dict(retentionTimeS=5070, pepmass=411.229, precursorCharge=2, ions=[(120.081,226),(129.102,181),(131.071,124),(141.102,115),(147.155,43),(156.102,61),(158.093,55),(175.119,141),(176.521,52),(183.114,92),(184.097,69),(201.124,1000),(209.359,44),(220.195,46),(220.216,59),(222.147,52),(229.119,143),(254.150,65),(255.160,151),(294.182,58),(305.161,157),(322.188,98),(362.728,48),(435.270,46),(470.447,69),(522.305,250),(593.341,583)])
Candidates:
  DLASIFR (confidence 98%)
Chemical formula: C37H60N10O11
Theoretical neutral mass: 820.4443 Da
Share of listed intensity explained: 67%
Cleavages seen: 5 of 6
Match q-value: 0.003
Measured neutral mass: 820.443 Da
Stretches of unproven order: D1-L2
Peak annotations:
mz,ion
175.119,y1+ +R
322.188,y2+ +F
435.270,y3+ +I
522.305,y4+ +S
593.341,y5+ +A
229.119,b2+ +DL
158.093,y1-NH3+
305.161,y2-NH3+
201.124,a2+
120.081,immonium F

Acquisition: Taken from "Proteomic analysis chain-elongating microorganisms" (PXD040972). Recorded for this sample: organism: Clostridium kluyveri-dominated enrichment culture; material: cell pellet; medium: mineral medium. Digestion was done with trypsin. Instrument and fragmentation method: Q Exactive, HCD.